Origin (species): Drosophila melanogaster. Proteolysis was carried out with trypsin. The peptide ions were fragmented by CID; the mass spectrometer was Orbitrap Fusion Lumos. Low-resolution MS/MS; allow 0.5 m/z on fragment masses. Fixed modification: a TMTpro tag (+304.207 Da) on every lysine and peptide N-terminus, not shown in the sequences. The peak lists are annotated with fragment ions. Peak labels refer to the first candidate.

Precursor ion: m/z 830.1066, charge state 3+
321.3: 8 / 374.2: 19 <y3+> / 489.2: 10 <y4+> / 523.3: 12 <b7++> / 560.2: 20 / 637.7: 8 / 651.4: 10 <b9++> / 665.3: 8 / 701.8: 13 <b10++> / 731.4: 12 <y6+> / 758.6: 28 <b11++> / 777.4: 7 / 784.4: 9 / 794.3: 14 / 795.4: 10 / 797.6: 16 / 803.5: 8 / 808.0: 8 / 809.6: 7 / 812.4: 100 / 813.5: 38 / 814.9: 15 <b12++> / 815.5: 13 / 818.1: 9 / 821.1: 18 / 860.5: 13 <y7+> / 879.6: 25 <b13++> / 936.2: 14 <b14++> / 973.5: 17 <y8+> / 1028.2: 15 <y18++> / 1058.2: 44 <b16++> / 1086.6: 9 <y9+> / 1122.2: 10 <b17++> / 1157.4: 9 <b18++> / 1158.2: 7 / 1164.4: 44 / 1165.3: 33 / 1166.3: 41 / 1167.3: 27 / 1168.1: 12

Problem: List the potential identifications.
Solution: EGRPTAEQQTLIELEDQAR (very high, 99%)